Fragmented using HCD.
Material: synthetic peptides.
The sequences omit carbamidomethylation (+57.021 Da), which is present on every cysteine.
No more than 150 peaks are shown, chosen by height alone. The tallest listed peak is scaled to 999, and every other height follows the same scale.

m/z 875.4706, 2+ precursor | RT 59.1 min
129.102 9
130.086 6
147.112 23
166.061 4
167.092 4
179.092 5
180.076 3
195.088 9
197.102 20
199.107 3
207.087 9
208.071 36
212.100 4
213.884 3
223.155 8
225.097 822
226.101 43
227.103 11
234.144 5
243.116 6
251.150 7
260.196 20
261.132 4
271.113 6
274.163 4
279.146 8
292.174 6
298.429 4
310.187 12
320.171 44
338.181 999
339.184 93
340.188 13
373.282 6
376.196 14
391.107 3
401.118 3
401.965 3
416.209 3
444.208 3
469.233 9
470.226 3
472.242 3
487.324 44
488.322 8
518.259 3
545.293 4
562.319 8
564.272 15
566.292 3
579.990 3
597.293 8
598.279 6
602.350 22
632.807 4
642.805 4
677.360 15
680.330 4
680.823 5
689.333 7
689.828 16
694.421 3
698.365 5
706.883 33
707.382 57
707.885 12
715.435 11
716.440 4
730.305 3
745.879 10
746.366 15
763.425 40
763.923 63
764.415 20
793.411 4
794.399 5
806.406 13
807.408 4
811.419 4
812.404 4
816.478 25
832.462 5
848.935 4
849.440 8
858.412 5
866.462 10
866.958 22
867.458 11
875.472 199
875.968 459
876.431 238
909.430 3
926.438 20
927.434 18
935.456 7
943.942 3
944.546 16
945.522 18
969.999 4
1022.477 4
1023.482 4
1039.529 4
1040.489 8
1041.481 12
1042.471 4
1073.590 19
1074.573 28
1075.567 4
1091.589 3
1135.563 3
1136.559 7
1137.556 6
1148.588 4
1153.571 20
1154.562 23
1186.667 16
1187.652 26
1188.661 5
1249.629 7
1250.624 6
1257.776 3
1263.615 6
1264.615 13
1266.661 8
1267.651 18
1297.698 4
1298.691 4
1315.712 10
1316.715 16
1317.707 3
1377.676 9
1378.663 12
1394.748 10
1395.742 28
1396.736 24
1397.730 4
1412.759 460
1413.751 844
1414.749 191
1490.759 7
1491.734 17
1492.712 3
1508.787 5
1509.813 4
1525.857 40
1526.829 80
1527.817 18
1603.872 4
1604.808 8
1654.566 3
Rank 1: SHIPELEQTLDNLLK
Confidence in the match: 99%
Theoretical neutral mass: 1748.9309 Da
Precursor mass error: -2.4 ppm
Explained intensity: 57%
Bonds covered: 13 of 14
Precursor neutral mass: 1748.927 Da
Order not shown by the fragments: S1-H2
Annotation:
- 129.102: y(1)-H2O
- 130.086: y(1)-NH3
- 147.112: y(1)
- 197.102: a(2)
- 199.107: internal PE-CO
- 207.087: b(2)-H2O
- 223.155: internal HI-CO
- 225.097: b(2)
- 226.101: b(2) iso1
- 227.103: internal PE
- 251.150: internal HI
- 260.196: y(2)
- 310.187: a(3)
- 320.171: b(3)-H2O
- 338.181: b(3)
- 339.184: b(3) iso1
- 340.188: internal IPE
- 373.282: y(3)
- 444.208: internal TLDN
- 472.242: internal LEQT
- 487.324: y(4)
- 518.259: b(9)(2+)
- 564.272: b(5)
- 566.292: b(10)-NH3(2+)
- 602.350: y(5)
- 677.360: b(6)
- 680.330: b(12)-H2O(2+)
- 680.823: b(12)-NH3(2+)
- 689.333: b(12)(2+)
- 698.365: y(12)-NH3(2+)
- 706.883: y(12)(2+)
- 715.435: y(6)
- 716.440: y(6) iso1
- 745.879: b(13)(2+)
- 763.425: y(13)(2+)
- 763.923: y(13)(2+) iso1
- 793.411: b(14)-H2O(2+)
- 806.406: b(7)
- 807.408: b(7) iso1
- 816.478: y(7)
- 866.462: p-H2O(2+)
- 866.958: p-NH3(2+)
- 867.458: p-NH3(2+) iso1
- 875.472: p(2+)
- 944.546: y(8)
- 1073.590: y(9)
- 1148.588: b(10)
- 1186.667: y(10)
- 1263.615: b(11)
- 1297.698: y(11)-H2O
- 1298.691: y(11)-NH3
- 1315.712: y(11)
- 1316.715: y(11) iso1
- 1317.707: y(11) iso2
- 1377.676: b(12)
- 1394.748: y(12)-H2O
- 1395.742: y(12)-NH3
- 1396.736: y(12)-NH3 iso1
- 1397.730: y(12)-NH3 iso2
- 1412.759: y(12)
- 1490.759: b(13)
- 1525.857: y(13)